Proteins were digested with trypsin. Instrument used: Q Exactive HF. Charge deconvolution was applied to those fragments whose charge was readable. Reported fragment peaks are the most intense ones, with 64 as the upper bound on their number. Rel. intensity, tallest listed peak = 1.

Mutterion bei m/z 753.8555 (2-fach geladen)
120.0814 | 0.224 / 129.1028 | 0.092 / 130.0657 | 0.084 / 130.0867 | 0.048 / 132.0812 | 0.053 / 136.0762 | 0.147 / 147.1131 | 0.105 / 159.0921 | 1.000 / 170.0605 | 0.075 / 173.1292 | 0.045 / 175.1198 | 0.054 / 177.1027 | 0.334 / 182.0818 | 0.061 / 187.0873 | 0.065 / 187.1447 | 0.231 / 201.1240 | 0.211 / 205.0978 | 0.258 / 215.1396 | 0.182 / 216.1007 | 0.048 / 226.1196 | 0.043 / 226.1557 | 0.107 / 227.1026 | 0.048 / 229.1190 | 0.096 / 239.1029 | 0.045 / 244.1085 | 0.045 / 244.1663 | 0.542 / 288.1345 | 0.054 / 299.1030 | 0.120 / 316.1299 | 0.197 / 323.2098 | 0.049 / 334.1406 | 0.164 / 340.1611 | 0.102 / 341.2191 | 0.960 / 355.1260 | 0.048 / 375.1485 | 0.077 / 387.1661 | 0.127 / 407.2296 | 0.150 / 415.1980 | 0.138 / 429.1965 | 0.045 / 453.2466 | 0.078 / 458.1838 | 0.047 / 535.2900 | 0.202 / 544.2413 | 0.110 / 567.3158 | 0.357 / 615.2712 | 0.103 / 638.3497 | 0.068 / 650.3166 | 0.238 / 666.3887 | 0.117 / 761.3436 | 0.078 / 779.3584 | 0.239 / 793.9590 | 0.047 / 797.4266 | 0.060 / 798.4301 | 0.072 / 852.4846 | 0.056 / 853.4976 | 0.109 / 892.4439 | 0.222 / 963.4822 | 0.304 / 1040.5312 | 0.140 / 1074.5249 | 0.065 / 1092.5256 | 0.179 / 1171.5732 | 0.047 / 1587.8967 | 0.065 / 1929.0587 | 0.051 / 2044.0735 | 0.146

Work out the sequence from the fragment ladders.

Precursor at m/z 753.8555 and 2+, hence neutral mass 1505.696 Da.

y ladder, starting at 19.018 for water plus a proton, read from the C-terminus:
y1 147.1131: +128.0953 = K
y2 244.1663: +97.0532 = P
y3 407.2296: +163.0633 = Y
y 535.2900: +128.0604 = a mass that would fit Q, or A + G
y 650.3166: +115.0266 = a mass that would fit D
y 779.3584: +129.0418 = E
y 892.4439: +113.0855 = L/I
y 963.4822: +71.0383 = A
y 1092.5256: +129.0434 = E
MH+ exceeds the last y ion by 414.18, corresponding to residues left unassigned

For the b series, read from the N-terminus and start from a proton (1.007):
b2 229.1190: +228.1117 = a mass that would fit D + L/I, or E + V, or M + P
b3 415.1980: +186.0790 = W
b4 544.2413: +129.0433 = E

Sequence with mass gaps: [gap 228.1117]WEALE[gap 115.0266][gap 128.0604]YPK. L = Leu or Ile.

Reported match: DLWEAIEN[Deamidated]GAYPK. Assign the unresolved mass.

DL accounts for the 228.1117 gap (calc. 228.111).
N[Deamidated] accounts for the 115.0266 gap (calc. 115.027).
GA accounts for the 128.0604 gap (calc. 128.059).
Peptide mass: 1505.704 Da (calculated).

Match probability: 99%
Fragment ions: 129.10 -> y1-H2O | 130.09 -> y1-NH3 | 136.08 -> Imm-Y | 147.11 -> y1 | 159.09 -> Imm-W | 201.12 -> a2 | 226.16 -> y2-H2O | 229.12 -> b2 | 244.17 -> y2 | 288.13 -> int(WE-CO) | 316.13 -> int(WE) | 387.17 -> int(WEA) | 407.23 -> y3 | 415.20 -> b3 | 429.20 -> int(AIEN[Deamidated]) | 535.29 -> y5 | 544.24 -> b4 | 650.32 -> y6 | 761.34 -> y7-H2O | 779.36 -> y7 | 892.44 -> y8 | 963.48 -> y9 | 1092.53 -> y10